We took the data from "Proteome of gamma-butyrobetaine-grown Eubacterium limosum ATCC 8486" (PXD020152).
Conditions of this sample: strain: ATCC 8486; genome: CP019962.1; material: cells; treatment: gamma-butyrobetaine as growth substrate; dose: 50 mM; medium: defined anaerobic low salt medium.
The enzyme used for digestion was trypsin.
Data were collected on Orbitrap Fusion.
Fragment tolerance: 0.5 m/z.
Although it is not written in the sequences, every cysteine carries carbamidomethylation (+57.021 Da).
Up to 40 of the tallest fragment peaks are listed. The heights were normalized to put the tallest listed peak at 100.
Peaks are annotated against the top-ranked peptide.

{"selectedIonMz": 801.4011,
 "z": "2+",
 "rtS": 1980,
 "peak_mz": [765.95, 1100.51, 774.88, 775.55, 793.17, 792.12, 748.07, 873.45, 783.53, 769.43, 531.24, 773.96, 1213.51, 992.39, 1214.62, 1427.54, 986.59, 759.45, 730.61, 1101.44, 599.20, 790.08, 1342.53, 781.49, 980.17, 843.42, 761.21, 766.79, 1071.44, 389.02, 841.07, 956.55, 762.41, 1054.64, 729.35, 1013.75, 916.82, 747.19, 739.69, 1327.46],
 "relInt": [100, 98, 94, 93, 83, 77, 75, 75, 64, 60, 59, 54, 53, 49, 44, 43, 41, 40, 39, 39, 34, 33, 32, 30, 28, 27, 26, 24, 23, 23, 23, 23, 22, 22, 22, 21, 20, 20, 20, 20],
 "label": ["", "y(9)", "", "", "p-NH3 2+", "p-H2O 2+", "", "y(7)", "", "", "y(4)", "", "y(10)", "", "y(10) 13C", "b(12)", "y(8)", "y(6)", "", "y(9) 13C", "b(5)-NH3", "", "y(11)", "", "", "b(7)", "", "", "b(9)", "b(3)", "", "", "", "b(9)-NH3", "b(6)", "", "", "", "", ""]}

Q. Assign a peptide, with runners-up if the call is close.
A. MQEINLNDIENIR
Certainty: near certain

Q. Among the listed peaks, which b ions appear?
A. b3, b6, b7, b9 and b12.

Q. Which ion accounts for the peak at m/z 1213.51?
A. The m/z 1213.51 peak is y(10), meaning the last 10 residues (INLNDIENIR), charge 1+.

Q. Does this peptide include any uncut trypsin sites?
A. No missed cleavages.